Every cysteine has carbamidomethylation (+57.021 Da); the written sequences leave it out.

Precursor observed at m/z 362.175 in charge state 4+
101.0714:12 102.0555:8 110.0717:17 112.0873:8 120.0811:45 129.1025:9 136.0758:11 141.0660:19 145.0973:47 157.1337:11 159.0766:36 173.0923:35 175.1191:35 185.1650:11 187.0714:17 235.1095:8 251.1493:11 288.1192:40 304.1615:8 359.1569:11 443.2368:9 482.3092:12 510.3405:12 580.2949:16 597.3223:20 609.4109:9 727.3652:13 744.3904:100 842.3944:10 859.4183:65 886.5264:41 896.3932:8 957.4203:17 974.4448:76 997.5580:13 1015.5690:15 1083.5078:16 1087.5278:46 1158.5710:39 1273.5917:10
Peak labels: 175.1191 y1, 304.1615 y2, 597.3223 y4, 744.3904 y5, 859.4183 y6, 974.4448 y7, 1087.5278 y8, 1158.5710 y9, 1273.5917 y10, 173.0923 b2, 288.1192 b3, 359.1569 b4, 443.2368 y3-NH3, 580.2949 y4-NH3, 727.3652 y5-NH3, 842.3944 y6-NH3, 957.4203 y7-NH3, 145.0973 a2, 159.0766 internal AD-CO, 187.0714 internal AD, 102.0555 E immonium, 110.0717 H immonium, 112.0873 R-NH3 immonium, 120.0811 F immonium
Possible sequences:
#1 TADALDDFHRER - 99%
Formula: C60H92N20O22; Monoisotopic mass: 1444.6695 Da; Measured neutral mass: 1444.671 Da; Order taken from the database: T1-A2, H9-R10

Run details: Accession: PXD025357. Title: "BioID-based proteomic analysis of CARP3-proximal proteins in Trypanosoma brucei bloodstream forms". The sample is from Trypanosoma brucei. Sample conditions: material: cells; time: bloodstream form. Protease used: trypsin. Data were collected on Q Exactive. Charge deconvolution was applied to those fragments whose charge was readable.